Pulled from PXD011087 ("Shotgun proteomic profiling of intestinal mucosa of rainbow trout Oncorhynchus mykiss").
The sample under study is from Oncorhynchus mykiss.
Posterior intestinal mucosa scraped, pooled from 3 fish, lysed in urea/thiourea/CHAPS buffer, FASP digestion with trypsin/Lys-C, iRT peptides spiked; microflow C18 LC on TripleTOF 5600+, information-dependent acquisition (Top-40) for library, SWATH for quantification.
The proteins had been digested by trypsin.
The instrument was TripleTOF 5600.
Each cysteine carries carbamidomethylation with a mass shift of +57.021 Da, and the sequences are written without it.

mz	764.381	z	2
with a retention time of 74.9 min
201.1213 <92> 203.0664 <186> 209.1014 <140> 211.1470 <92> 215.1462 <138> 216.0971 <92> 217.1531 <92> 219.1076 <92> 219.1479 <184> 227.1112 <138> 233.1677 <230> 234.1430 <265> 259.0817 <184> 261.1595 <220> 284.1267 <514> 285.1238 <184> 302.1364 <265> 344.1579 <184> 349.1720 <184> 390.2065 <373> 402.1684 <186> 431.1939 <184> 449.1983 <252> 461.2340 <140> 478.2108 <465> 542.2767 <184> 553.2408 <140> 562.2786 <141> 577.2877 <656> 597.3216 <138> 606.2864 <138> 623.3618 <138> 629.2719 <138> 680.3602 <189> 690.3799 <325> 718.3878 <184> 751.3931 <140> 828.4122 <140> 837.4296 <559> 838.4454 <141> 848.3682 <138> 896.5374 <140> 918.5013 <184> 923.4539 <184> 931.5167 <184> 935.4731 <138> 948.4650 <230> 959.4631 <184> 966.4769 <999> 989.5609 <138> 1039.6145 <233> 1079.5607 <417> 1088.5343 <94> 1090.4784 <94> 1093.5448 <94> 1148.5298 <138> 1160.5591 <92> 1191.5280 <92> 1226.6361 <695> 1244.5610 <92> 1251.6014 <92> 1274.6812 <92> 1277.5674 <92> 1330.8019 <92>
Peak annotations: b_2 = 203.0664 | y_2 = 234.1430 | FI internal = 261.1595 | b_3-H2O = 284.1267 | b_3 = 302.1364 | y_3 = 349.1720 | b_4-H2O = 431.1939 | b_4 = 449.1983 | y_4 = 478.2108 | b_5 = 562.2786 | y_5 = 577.2877 | y_6 = 690.3799 | y_7 = 837.4296 | y_8-H2O = 948.4650 | y_8 = 966.4769 | y_9 = 1079.5607 | y_10 = 1226.6361
Assignment: DSVFIEFLVEDSK
Assignment confidence: high
Modifications: none; Formula: C70H106N14O24; Calculated monoisotopic mass: 1526.7504 Da; Cleavages seen: 10 of 12; Residues the ladder does not order: D1-S2, S12-K13